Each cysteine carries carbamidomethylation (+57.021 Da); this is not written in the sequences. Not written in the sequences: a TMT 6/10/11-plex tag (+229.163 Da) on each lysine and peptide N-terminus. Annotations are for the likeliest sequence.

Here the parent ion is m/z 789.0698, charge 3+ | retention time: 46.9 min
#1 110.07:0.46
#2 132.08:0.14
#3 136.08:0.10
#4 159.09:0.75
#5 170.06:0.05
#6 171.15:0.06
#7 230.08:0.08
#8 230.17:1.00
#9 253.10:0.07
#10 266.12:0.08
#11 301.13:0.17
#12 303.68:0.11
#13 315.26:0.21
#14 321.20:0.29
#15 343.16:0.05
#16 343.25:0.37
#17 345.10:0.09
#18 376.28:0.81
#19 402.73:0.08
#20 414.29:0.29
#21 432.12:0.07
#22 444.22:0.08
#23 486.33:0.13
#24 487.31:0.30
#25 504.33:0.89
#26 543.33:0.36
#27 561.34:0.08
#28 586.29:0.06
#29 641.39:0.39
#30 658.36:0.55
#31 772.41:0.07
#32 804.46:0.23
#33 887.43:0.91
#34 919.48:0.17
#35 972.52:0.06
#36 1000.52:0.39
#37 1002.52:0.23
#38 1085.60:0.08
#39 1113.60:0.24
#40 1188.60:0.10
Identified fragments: 110.07 imm H; 136.08 imm Y; 159.09 imm W; 230.08 N[+0.9840]N internal; 230.17 whole tag; 266.12 HQ internal; 301.13 YH internal; 315.26 a1; 321.20 y3++; 343.16 NDL internal; 343.25 b1; 345.10 N[+0.9840]ND internal; 376.28 y1; 402.73 y4++; 414.29 b2; 486.33 y2-H2O; 487.31 y2-NH3; 504.33 y2; 543.33 b3; 641.39 y3; 658.36 b4; 772.41 b5; 804.46 y4; 887.43 b6; 919.48 y5; 972.52 a7; 1000.52 b7; 1002.52 y6-CH4SO; 1085.60 a8; 1113.60 b8; 1188.60 y7-CH4SO
Proposed sequence: IAEN[+0.9840]NDLLWM[+15.9949]DYHQK
Conf.: 80%
Next best: IAEN[+0.9840]NDLLW[+15.9949]MDYHQK 15%
The peaks do not settle the modification site.
Neutral mass: 2364.188 Da

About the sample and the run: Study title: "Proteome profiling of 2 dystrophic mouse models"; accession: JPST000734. The sample was sourced from Mus musculus. Enzymatic digestion was performed using trypsin. How were the spectra acquired? On Q Exactive, using HCD.